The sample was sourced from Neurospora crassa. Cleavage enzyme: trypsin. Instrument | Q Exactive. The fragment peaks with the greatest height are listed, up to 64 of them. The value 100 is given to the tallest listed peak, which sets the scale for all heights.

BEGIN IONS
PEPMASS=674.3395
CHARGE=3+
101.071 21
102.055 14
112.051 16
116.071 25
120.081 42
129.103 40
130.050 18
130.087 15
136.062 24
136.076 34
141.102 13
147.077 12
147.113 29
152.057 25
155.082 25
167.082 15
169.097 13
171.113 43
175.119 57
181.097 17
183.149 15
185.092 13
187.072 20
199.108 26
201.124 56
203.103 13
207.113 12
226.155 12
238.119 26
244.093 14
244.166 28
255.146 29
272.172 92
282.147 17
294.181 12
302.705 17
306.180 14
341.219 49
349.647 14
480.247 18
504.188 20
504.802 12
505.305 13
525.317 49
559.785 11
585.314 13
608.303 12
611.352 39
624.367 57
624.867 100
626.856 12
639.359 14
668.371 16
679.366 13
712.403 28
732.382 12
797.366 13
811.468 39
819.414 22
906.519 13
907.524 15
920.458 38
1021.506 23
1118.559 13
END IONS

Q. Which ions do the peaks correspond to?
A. 101.071 is imm. Q, 102.055 is imm. E, 141.102 is a2, 169.097 is b2, 175.119 is y1, 238.119 is b3-H3PO4, 255.146 is y2-NH3, 272.172 is y2, 294.181 is internal-PPV, 306.180 is y5++, 480.247 is internal-PPVAD, 504.188 is b5, 608.303 is internal-PPVADQ, 611.352 is y5, 712.403 is y6, 797.366 is b8, 811.468 is y7

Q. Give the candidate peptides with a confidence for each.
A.
1) APS(ph)PAPPVADQVVTPIEPR (99%)

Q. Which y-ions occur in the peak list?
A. y1, y2, y5, y6 and y7.